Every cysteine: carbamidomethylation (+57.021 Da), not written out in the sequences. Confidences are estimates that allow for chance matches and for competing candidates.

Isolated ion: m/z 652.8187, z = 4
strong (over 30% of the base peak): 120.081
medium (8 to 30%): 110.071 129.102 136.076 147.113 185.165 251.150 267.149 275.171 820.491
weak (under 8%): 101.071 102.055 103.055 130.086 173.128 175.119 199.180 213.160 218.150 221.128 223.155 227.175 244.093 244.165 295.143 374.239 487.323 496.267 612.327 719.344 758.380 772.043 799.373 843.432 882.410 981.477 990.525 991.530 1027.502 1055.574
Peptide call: FFTFDHQAVYECDKGYILVGAK (90%)
Modifications: only the fixed ones; Elemental formula: C122H174N28O34S; Intensity explained: 80%; Cleavages seen: 10 of 21; Order taken from the database: T3-Q7, A8-V9, Y10-E11, C12-K14, G15-I17
What each peak is: immonium Q at 101.071, immonium E at 102.055, immonium H at 110.071, immonium F at 120.081, y1-H2O at 129.102, y1-NH3 at 130.086, immonium Y at 136.076, y1 at 147.113, internal LV-CO at 185.165, internal IL-CO at 199.180, internal LV at 213.160, y2 at 218.150, internal IL at 227.175, y5++ at 244.165, a2 at 267.149, y3 at 275.171, b2 at 295.143, y4 at 374.239, y5 at 487.323, y11++ at 612.327, y13++ at 758.380, y20+++ at 772.043, y8 at 820.491, y15++ at 843.432

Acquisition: The protease used was trypsin. Source instrument: Q Exactive HF-X.